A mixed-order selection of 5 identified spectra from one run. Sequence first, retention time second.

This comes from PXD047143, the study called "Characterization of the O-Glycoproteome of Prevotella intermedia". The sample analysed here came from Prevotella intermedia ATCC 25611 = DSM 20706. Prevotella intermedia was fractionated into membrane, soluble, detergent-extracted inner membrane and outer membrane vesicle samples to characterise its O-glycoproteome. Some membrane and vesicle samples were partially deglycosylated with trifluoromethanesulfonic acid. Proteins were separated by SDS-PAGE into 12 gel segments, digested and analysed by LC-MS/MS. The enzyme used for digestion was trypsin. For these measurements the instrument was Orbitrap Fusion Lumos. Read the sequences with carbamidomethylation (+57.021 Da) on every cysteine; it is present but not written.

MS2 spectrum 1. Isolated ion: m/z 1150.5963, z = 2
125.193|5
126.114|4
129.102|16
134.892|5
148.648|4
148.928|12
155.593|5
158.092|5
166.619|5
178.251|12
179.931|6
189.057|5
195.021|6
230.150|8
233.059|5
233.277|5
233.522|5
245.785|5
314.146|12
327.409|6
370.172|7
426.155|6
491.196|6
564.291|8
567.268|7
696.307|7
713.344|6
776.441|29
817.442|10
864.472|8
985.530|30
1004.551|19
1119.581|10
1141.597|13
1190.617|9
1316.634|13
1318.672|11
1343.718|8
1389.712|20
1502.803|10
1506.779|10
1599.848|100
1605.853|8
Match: NAQGTTKPIAQADIDVLGGQFR - 0.90
Peak identities:
125.193|5 ?
126.114|4 ?
129.102|16 ?
134.892|5 ?
148.648|4 ?
148.928|12 ?
155.593|5 ?
158.092|5 a2
166.619|5 ?
178.251|12 ?
179.931|6 ?
189.057|5 ?
195.021|6 ?
230.150|8 internal TK
233.059|5 ?
233.277|5 ?
233.522|5 ?
245.785|5 ?
314.146|12 b3
327.409|6 ?
370.172|7 ?
426.155|6 ?
491.196|6 ?
564.291|8 y5
567.268|7 ?
696.307|7 ?
713.344|6 ?
776.441|29 y7
817.442|10 ?
864.472|8 y16^2+
985.530|30 y19-NH3^2+
1004.551|19 y9
1119.581|10 y10
1141.597|13 precursor-H2O^2+
1190.617|9 y11
1316.634|13 ?
1318.672|11 y12
1343.718|8 ?
1389.712|20 y13
1502.803|10 y14
1506.779|10 ?
1599.848|100 y15
1605.853|8 ?
Retention time: 38.8 min

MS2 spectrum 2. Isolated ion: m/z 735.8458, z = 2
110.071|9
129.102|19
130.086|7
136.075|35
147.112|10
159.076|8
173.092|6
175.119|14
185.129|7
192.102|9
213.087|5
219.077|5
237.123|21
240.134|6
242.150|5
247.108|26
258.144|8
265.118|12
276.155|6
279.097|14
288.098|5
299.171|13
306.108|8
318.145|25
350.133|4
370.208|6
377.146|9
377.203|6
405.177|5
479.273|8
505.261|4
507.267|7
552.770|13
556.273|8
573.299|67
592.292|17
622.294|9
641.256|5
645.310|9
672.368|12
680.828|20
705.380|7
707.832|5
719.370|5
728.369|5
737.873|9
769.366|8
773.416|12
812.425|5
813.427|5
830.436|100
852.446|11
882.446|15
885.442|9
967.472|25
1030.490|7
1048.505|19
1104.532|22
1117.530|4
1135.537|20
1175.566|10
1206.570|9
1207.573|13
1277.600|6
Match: YTASW(diox)GTVPTAER - 0.90
Peak identities:
110.071|9 ?
129.102|19 ?
130.086|7 ?
136.075|35 imm(Y)
147.112|10 ?
159.076|8 internal AS
173.092|6 internal TA
175.119|14 y1
185.129|7 ?
192.102|9 ?
213.087|5 ?
219.077|5 ?
237.123|21 a2
240.134|6 internal GTV-H2O
242.150|5 ?
247.108|26 b2-H2O
258.144|8 internal GTV
265.118|12 b2
276.155|6 ?
279.097|14 ?
288.098|5 internal SW(diox)-H2O
299.171|13 ?
306.108|8 internal SW(diox)
318.145|25 b3-H2O
350.133|4 ?
370.208|6 ?
377.146|9 internal ASW(diox)
377.203|6 ?
405.177|5 b4-H2O
479.273|8 ?
505.261|4 ?
507.267|7 ?
552.770|13 ?
556.273|8 y5-NH3
573.299|67 y5
592.292|17 ?
622.294|9 ?
641.256|5 b5
645.310|9 y12-H2O^2+
672.368|12 y6
680.828|20 ?
705.380|7 ?
707.832|5 ?
719.370|5 ?
728.369|5 ?
737.873|9 ?
769.366|8 ?
773.416|12 y7
812.425|5 y8-H2O
813.427|5 y8-H2O M+1
830.436|100 y8
852.446|11 ?
882.446|15 ?
885.442|9 ?
967.472|25 ?
1030.490|7 y9-H2O
1048.505|19 y9
1104.532|22 ?
1117.530|4 y10-H2O
1135.537|20 y10
1175.566|10 ?
1206.570|9 y11
1207.573|13 y11 M+1
1277.600|6 ?
Retention time: 26.4 min

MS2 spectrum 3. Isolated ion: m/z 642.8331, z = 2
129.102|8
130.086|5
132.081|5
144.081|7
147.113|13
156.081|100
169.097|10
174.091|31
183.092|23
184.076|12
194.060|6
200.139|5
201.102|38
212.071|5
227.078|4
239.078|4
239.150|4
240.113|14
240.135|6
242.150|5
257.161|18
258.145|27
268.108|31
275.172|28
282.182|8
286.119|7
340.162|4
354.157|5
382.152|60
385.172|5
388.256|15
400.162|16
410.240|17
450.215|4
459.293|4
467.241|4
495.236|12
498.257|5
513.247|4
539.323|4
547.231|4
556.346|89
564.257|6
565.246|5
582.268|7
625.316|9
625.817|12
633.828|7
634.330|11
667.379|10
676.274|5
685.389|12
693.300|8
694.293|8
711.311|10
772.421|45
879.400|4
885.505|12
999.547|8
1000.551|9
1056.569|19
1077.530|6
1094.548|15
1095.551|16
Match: (ac)-WGNLSEPAIQK - 0.90
Peak identities:
129.102|8 y1-H2O
130.086|5 y1-NH3
132.081|5 ?
144.081|7 ?
147.113|13 y1
156.081|100 ?
169.097|10 internal PA
174.091|31 ?
183.092|23 ?
184.076|12 ?
194.060|6 ?
200.139|5 ?
201.102|38 a1
212.071|5 ?
227.078|4 ?
239.078|4 ?
239.150|4 ?
240.113|14 ?
240.135|6 ?
242.150|5 internal IQ
257.161|18 y2-H2O
258.145|27 y2-NH3
268.108|31 b2-H2O
275.172|28 y2
282.182|8 internal PAI
286.119|7 b2
340.162|4 ?
354.157|5 ?
382.152|60 b3-H2O
385.172|5 internal SEPA
388.256|15 y3
400.162|16 b3
410.240|17 internal PAIQ
450.215|4 ?
459.293|4 y4
467.241|4 ?
495.236|12 b4-H2O
498.257|5 ?
513.247|4 b4
539.323|4 y5-NH3
547.231|4 ?
556.346|89 y5
564.257|6 ?
565.246|5 ?
582.268|7 b5-H2O
625.316|9 ?
625.817|12 ?
633.828|7 precursor-H2O^2+
634.330|11 ?
667.379|10 y6-H2O
676.274|5 ?
685.389|12 y6
693.300|8 ?
694.293|8 ?
711.311|10 b6-H2O
772.421|45 y7
879.400|4 b8-H2O
885.505|12 y8
999.547|8 y9
1000.551|9 y9 M+1
1056.569|19 y10
1077.530|6 ?
1094.548|15 ?
1095.551|16 ?
Retention time: 34.1 min

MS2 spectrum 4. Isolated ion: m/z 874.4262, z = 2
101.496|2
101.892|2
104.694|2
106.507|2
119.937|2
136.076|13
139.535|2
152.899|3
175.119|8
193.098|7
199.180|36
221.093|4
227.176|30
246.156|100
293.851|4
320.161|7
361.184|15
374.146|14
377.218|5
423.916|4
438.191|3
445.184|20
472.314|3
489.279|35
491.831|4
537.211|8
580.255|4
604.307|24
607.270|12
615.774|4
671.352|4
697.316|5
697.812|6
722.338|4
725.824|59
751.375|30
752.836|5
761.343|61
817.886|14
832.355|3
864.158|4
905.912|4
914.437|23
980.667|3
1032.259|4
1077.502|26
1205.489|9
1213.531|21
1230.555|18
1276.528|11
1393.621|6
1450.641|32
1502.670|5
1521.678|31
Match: LLAGYH(ox)YYFDKDAR - 0.90
Peak identities:
101.496|2 ?
101.892|2 ?
104.694|2 ?
106.507|2 ?
119.937|2 ?
136.076|13 imm(Y)
139.535|2 ?
152.899|3 ?
175.119|8 y1
193.098|7 internal GY-CO
199.180|36 a2
221.093|4 internal GY
227.176|30 b2
246.156|100 y2
293.851|4 ?
320.161|7 ?
361.184|15 y3
374.146|14 internal GYH(ox)
377.218|5 ?
423.916|4 ?
438.191|3 ?
445.184|20 internal AGYH(ox)
472.314|3 ?
489.279|35 y4
491.831|4 ?
537.211|8 internal GYH(ox)Y
580.255|4 ?
604.307|24 y5
607.270|12 y9-NH3^2+
615.774|4 ?
671.352|4 b6
697.316|5 y10^2+
697.812|6 y10^2+ M+1
722.338|4 ?
725.824|59 y11^2+
751.375|30 y6
752.836|5 y12-NH3^2+
761.343|61 y12^2+
817.886|14 y13^2+
832.355|3 ?
864.158|4 ?
905.912|4 ?
914.437|23 y7
980.667|3 ?
1032.259|4 ?
1077.502|26 y8
1205.489|9 ?
1213.531|21 y9-NH3
1230.555|18 y9
1276.528|11 ?
1393.621|6 y10
1450.641|32 y11
1502.670|5 ?
1521.678|31 y12
Retention time: 36.3 min

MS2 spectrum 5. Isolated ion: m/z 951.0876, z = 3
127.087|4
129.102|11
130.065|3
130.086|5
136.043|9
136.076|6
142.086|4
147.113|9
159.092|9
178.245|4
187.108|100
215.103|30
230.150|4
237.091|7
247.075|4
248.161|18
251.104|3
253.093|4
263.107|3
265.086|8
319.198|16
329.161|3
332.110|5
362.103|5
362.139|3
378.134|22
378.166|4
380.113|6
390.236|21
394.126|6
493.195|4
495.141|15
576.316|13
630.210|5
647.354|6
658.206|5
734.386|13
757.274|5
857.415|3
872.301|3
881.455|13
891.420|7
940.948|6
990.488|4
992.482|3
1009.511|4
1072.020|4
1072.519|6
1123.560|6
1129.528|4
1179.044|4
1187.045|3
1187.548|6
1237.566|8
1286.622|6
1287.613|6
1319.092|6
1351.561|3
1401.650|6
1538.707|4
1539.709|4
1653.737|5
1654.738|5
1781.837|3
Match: DVM(diox)TDDYVVKDHDYNQFSAWAATK - 0.90
Peak identities:
127.087|4 ?
129.102|11 y1-H2O
130.065|3 ?
130.086|5 y1-NH3
136.043|9 ?
136.076|6 imm(Y)
142.086|4 ?
147.113|9 y1
159.092|9 imm(W)
178.245|4 ?
187.108|100 a2
215.103|30 b2
230.150|4 y2-H2O
237.091|7 internal M(diox)T-CO
247.075|4 internal M(diox)T-H2O
248.161|18 y2
251.104|3 ?
253.093|4 internal DH
263.107|3 internal VM(diox)
265.086|8 internal M(diox)T
319.198|16 y3
329.161|3 internal AWA
332.110|5 internal TDD
362.103|5 internal M(diox)TD-H2O
362.139|3 ?
378.134|22 b3
378.166|4 internal DYV
380.113|6 internal M(diox)TD
390.236|21 y4
394.126|6 internal DDY
493.195|4 internal DDYV
495.141|15 internal M(diox)TDD
576.316|13 y5
630.210|5 ?
647.354|6 y6
658.206|5 ?
734.386|13 y7
757.274|5 ?
857.415|3 ?
872.301|3 b7
881.455|13 y8
891.420|7 y15^2+
940.948|6 y16^2+
990.488|4 y17^2+
992.482|3 y9-NH3
1009.511|4 y9
1072.020|4 y18^2+
1072.519|6 y18^2+ M+1
1123.560|6 y10
1129.528|4 y19^2+
1179.044|4 ?
1187.045|3 y20^2+
1187.548|6 y20^2+ M+1
1237.566|8 y21^2+
1286.622|6 y11
1287.613|6 ?
1319.092|6 y22^2+
1351.561|3 ?
1401.650|6 y12
1538.707|4 y13
1539.709|4 y13 M+1
1653.737|5 y14
1654.738|5 y14 M+1
1781.837|3 y15
Retention time: 39.7 min